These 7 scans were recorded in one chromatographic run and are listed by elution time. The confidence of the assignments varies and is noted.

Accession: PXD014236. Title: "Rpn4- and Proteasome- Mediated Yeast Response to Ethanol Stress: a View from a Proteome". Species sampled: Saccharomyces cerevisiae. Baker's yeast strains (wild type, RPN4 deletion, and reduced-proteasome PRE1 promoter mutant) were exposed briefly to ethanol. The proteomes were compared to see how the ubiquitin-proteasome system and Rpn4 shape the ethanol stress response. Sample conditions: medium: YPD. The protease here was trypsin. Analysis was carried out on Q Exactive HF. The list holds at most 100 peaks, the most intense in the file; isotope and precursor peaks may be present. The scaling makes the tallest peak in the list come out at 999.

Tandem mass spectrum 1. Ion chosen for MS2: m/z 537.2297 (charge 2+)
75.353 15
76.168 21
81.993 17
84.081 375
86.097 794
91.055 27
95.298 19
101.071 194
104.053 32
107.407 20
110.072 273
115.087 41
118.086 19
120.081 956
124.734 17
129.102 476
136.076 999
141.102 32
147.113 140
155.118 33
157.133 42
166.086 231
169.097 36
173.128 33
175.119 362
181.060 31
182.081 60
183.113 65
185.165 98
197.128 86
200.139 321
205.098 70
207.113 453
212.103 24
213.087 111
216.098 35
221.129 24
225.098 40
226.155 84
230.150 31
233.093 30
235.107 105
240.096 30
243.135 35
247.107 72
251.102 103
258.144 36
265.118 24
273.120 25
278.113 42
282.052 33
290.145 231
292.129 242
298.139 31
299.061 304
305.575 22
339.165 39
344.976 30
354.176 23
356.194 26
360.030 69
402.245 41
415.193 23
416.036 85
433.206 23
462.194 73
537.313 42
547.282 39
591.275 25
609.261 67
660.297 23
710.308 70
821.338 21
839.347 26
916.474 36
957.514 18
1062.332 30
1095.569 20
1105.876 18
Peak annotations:
| m/z | ion |
|---|---|
| 175.119 | y1+ +R |
| 290.145 | y2+ +D |
| 462.194 | y4+ +GD |
| 609.261 | y5+ +F |
| 710.308 | y6+ +T |
| 839.347 | y7+ +E |
| 235.107 | b2+ +AY |
| 273.120 | y2-NH3+ |
| 821.338 | y7-H2O+ |
| 207.113 | a2+ |
| 120.081 | imm(F) |
| 136.076 | imm(Y) |
Top candidate: AYETFGDDR
Conf.: 85%
Calculated mass: 1072.4462 Da
Cleavages seen: 6 of 8
Species: Saccharomyces cerevisiae
Order not fixed by the main ion series: A1-Y2, G6-D7

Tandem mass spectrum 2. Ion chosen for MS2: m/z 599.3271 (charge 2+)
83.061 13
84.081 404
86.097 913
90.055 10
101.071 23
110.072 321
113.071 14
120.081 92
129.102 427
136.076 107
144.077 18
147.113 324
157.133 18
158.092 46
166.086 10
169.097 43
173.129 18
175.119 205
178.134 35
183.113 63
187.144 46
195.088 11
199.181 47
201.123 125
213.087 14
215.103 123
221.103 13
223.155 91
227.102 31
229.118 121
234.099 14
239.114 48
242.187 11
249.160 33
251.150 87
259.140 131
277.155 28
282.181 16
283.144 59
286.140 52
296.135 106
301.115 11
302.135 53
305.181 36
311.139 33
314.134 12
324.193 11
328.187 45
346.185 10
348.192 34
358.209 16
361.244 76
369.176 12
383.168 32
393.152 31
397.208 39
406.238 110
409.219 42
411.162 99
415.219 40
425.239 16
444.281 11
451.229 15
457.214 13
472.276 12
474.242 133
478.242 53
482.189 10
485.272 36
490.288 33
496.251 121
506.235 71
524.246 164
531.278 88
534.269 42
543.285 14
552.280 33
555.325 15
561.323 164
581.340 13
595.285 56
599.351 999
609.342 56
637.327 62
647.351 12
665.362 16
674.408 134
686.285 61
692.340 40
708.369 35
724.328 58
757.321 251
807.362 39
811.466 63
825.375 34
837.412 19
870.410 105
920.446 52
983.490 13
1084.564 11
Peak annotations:
| m/z | ion |
|---|---|
| 147.113 | y1+ +K |
| 361.244 | y3+ +TL |
| 490.288 | y4+ +E |
| 561.323 | y5+ +A |
| 674.408 | y6+ +I |
| 811.466 | y7+ +H |
| 406.238 | y7++ |
| 485.272 | y9++ +GT |
| 1084.564 | y10+ +D |
| 229.118 | b2+ +ID |
| 286.140 | b3+ +G |
| 524.246 | b5+ +TH |
| 637.327 | b6+ +I |
| 708.369 | b7+ +A |
| 837.412 | b8+ +E |
| 129.102 | y1-H2O+ |
| 242.187 | y2-H2O+ |
| 472.276 | y4-H2O+ |
| 534.269 | y10-NH3++ |
| 369.176 | b4-H2O+ |
| 506.235 | b5-H2O+ |
| 920.446 | b9-H2O+ |
| 201.123 | a2+ |
| 496.251 | a5+ |
| 221.103 | TH-H2O internal |
| 223.155 | HI-CO internal |
| 239.114 | TH internal |
| 251.150 | HI internal |
| 296.135 | GTH internal |
| 302.135 | AET internal |
| 409.219 | GTHI internal |
| 411.162 | DGTH internal |
| 415.219 | IAET internal |
| 451.229 | HIAE internal |
| 84.081 | imm(K-NH3) |
| 86.097 | imm(L/I) |
| 110.072 | imm(H) |
Top candidate: IDGTHIAETLK
Conf.: 99%
Calculated mass: 1196.6401 Da
Cleavages seen: 9 of 10
Species: Saccharomyces cerevisiae
Order not fixed by the main ion series: T9-L10

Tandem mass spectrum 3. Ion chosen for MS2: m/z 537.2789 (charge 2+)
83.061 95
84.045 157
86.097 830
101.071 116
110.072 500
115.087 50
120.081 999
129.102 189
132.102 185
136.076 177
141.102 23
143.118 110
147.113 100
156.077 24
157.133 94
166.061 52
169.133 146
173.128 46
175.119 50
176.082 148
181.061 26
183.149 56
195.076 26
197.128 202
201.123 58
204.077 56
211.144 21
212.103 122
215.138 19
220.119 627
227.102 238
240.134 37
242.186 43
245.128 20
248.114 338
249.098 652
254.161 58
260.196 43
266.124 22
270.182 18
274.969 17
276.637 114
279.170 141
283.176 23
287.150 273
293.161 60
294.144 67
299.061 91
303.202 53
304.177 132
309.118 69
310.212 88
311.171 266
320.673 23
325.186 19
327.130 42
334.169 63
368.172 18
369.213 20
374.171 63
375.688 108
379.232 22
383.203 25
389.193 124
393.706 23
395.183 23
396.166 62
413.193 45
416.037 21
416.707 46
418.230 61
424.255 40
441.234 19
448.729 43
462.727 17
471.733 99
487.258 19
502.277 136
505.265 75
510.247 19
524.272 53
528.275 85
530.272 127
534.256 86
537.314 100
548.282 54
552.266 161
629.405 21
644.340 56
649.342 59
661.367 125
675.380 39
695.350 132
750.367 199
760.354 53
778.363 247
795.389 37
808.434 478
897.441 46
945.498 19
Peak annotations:
| m/z | ion |
|---|---|
| 132.102 | y1+ +L |
| 279.170 | y2+ +F |
| 505.265 | y4+ +PE |
| 661.367 | y5+ +R |
| 808.434 | y6+ +F |
| 945.498 | y7+ +H |
| 266.124 | b2+ +QH |
| 413.193 | b3+ +F |
| 795.389 | b6+ +RPE |
| 471.733 | b7++ +F |
| 487.258 | y4-H2O+ |
| 644.340 | y5-NH3+ |
| 248.114 | b2-H2O+ |
| 249.098 | b2-NH3+ |
| 395.183 | b3-H2O+ |
| 396.166 | b3-NH3+ |
| 552.266 | b4-NH3+ |
| 276.637 | b4-NH3++ |
| 778.363 | b6-NH3+ |
| 389.193 | b6-H2O++ |
| 462.727 | b7-H2O++ |
| 101.071 | a1+ |
| 528.275 | p-H2O++ |
| 227.102 | PE internal |
| 254.161 | RP internal |
| 304.177 | FR internal |
| 374.171 | PEF internal |
| 383.203 | RPE internal |
| 441.234 | HFR internal |
| 530.272 | FRPE internal |
| 84.045 | imm(E-H2O) |
| 86.097 | imm(L/I) |
| 110.072 | imm(H) |
| 120.081 | imm(F) |
Top candidate: QHFRPEFL
Conf.: 99%
Calculated mass: 1072.5454 Da
Cleavages seen: 6 of 7
Species: Saccharomyces cerevisiae
Order not fixed by the main ion series: P5-E6

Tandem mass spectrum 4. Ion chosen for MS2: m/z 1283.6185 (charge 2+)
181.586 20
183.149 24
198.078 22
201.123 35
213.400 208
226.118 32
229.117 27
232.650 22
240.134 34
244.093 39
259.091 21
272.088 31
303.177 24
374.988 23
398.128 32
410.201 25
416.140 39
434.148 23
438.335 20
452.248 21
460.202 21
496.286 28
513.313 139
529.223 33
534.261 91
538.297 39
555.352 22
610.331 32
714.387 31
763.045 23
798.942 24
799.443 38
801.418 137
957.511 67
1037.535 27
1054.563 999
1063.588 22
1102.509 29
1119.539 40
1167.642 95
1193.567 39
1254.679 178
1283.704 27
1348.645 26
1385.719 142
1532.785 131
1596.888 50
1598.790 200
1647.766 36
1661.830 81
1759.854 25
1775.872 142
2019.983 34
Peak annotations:
| m/z | ion |
|---|---|
| 303.177 | y3+ +AGR |
| 513.313 | y5+ +PL |
| 714.387 | y7+ +SN |
| 801.418 | y8+ +S |
| 957.511 | y10+ +GV |
| 1054.563 | y11+ +P |
| 1167.642 | y12+ +I |
| 1254.679 | y13+ +S |
| 1385.719 | y14+ +M |
| 1532.785 | y15+ +F |
| 1661.830 | y16+ +E |
| 1775.872 | y17+ +N |
| 434.148 | b5+ |
| 496.286 | y5-NH3+ |
| 610.331 | y6-NH3+ |
| 1037.535 | y11-NH3+ |
| 272.088 | b3-H2O+ |
| 416.140 | b5-H2O+ |
| 529.223 | b6-H2O+ |
| 201.123 | SI internal |
| 229.117 | ID internal |
| 244.093 | NE internal |
Top candidate: DSSGSIDKNEFMSIPGVSSNPLAGR via the M+1 peak
Conf.: 99%
Calculated mass: 2564.2177 Da
Cleavages seen: 13 of 24
Species: Saccharomyces cerevisiae
Order not fixed by the main ion series: D1-S5, I6-K8, G16-V17, S19-N20, P21-L22, A23-R25

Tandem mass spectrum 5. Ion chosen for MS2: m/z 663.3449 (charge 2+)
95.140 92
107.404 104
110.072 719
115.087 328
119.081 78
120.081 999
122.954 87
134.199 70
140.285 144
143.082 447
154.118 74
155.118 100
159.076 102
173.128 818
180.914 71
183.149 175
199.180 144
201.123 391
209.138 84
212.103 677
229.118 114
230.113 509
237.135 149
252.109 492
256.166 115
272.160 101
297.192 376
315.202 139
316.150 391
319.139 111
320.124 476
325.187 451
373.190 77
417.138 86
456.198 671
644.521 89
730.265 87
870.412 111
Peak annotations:
| m/z | ion |
|---|---|
| 319.139 | y2+ +NW |
| 456.198 | y3+ +H |
| 870.412 | y7+ |
| 143.082 | b2+ +AA |
| 230.113 | b3+ +S |
| 212.103 | b3-H2O+ |
| 325.187 | b4-H2O+ |
| 115.087 | a2+ |
| 272.160 | ASI internal |
| 316.150 | LSD internal |
| 110.072 | imm(H) |
Top candidate: AASILSDIVHNW
Conf.: 75%

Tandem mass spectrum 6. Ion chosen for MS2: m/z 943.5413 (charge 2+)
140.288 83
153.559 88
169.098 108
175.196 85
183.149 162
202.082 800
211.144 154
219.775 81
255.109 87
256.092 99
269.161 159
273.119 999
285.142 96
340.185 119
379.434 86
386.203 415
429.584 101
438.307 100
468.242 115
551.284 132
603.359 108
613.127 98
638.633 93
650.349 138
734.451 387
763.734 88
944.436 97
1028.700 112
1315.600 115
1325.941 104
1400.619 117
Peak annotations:
| m/z | ion |
|---|---|
| 269.161 | y2+ +HL |
| 734.451 | y7+ |
| 202.082 | b2+ +NS |
| 273.119 | b3+ +A |
| 386.203 | b4+ +L |
| 255.109 | b3-H2O+ |
| 256.092 | b3-NH3+ |
| 468.242 | b5-NH3+ |
| 169.098 | PA internal |
| 183.149 | PL-CO internal |
| 211.144 | PL internal |
| 340.185 | PLE internal |
| 603.359 | PALLAH internal |
Top candidate: NSALVPLEQTVPALLAHL
Conf.: 90%
Calculated mass: 1885.0673 Da
Cleavages seen: 5 of 17
Species: Saccharomyces cerevisiae
Order not fixed by the main ion series: N1-S2, V5-V11, P12-A16, H17-L18

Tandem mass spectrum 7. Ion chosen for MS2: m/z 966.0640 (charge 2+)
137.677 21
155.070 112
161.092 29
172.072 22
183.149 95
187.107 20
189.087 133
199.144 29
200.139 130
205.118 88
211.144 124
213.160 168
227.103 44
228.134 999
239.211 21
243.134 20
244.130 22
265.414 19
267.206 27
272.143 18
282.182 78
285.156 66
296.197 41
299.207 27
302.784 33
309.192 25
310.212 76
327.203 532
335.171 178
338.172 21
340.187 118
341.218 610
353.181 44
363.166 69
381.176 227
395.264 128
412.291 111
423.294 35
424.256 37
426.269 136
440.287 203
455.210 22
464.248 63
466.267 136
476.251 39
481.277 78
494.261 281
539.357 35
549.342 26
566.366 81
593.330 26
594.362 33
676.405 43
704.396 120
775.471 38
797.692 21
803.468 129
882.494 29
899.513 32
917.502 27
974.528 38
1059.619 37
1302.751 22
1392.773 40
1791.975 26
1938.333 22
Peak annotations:
| m/z | ion |
|---|---|
| 205.118 | y2+ +SV |
| 899.513 | y9+ |
| 1392.773 | y14+ |
| 228.134 | b2+ +IN |
| 341.218 | b3+ +L |
| 440.287 | b4+ +V |
| 539.357 | b5+ +V |
| 187.107 | y2-H2O+ |
| 882.494 | y9-NH3+ |
| 676.405 | b7-NH3+ |
| 200.139 | a2+ |
| 412.291 | a4+ |
| 285.156 | NGI internal |
| 296.197 | VVP internal |
| 310.212 | PLV internal |
| 327.203 | NLV internal |
| 340.187 | PEL internal |
| 381.176 | PGPE internal |
| 423.294 | LPLV internal |
| 424.256 | PLVN internal |
| 426.269 | NLVV internal |
| 481.277 | PLVNG internal |
| 494.261 | PGPEL internal |
| 594.362 | PLVNGI internal |
Top candidate: INLVVPGPELPLVNGITSV
Conf.: 75%